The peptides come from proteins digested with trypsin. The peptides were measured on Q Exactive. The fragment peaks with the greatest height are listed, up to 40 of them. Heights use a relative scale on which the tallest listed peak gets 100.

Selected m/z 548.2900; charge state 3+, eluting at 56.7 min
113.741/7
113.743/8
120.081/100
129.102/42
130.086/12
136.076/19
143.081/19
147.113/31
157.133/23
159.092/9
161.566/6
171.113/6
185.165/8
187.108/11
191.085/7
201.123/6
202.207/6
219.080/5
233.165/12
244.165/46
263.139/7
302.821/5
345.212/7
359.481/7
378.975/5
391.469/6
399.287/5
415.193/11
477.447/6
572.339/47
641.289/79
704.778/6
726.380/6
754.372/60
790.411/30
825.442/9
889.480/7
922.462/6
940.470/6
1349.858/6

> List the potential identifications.
REEPELVSMGVATPK (high, 99%)

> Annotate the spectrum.
129.102: y1-H2O
130.086: y1-NH3
147.113: y1
171.113: int VA
187.108: int VS
191.085: int SM-CO
219.080: int SM
244.165: y2
345.212: y3
415.193: b3
572.339: y6
641.289: b5
726.380: a6
754.372: b6
790.411: y8
889.480: y9
922.462: b8-H2O
940.470: b8

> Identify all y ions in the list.
y1, y2, y3, y6, y8 and y9.